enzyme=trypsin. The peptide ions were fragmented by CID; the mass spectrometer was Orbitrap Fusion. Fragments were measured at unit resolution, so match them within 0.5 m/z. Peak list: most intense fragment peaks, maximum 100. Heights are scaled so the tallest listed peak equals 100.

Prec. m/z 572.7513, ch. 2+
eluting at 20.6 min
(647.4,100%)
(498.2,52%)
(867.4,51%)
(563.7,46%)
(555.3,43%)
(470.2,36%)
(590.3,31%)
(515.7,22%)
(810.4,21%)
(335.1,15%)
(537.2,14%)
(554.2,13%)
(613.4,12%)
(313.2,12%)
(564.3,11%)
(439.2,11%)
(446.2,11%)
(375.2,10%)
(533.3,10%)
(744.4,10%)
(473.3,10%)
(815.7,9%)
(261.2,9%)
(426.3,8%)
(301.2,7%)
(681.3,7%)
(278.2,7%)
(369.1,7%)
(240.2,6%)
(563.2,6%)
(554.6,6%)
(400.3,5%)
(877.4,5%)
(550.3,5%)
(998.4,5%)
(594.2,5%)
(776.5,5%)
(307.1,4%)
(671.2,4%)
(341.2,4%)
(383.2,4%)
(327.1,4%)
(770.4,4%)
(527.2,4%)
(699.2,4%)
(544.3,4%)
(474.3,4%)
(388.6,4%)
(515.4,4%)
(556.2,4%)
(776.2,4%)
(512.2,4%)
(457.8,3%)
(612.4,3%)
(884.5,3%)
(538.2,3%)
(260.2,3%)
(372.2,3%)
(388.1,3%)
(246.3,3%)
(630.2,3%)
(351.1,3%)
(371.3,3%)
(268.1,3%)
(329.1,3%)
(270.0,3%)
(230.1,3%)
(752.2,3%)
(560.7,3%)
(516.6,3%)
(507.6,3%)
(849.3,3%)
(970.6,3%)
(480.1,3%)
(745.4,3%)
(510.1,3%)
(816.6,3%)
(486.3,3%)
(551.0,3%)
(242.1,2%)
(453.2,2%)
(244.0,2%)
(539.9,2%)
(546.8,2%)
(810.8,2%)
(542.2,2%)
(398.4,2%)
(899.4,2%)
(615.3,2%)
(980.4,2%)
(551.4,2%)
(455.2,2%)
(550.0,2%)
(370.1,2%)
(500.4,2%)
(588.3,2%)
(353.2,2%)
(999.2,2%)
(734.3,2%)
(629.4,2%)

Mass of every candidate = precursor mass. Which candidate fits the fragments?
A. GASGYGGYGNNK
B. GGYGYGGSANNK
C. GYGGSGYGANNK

B, namely GGYGYGGSANNK. The b and y ions that match come to 8 for A, 19 for B and 12 for C.

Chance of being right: 99%
Identified fragments: 647.4 is y7, 498.2 is b5, 867.4 is y9, 563.7 is prec-H2O++, 555.3 is b6, 470.2 is a5, 590.3 is y6, 515.7 is y10++, 810.4 is y8, 335.1 is b4, 537.2 is b6-H2O, 446.2 is y4, 375.2 is y3, 533.3 is y5, 261.2 is y2, 681.3 is b8-H2O, 278.2 is b3, 998.4 is b11, 594.2 is b7-H2O, 770.4 is b9, 699.2 is b8, 556.2 is b6 13C, 538.2 is b6-H2O 13C, 260.2 is b3-H2O, 480.1 is b5-H2O, 980.4 is b11-H2O, 999.2 is b11 13C, 629.4 is y7-H2O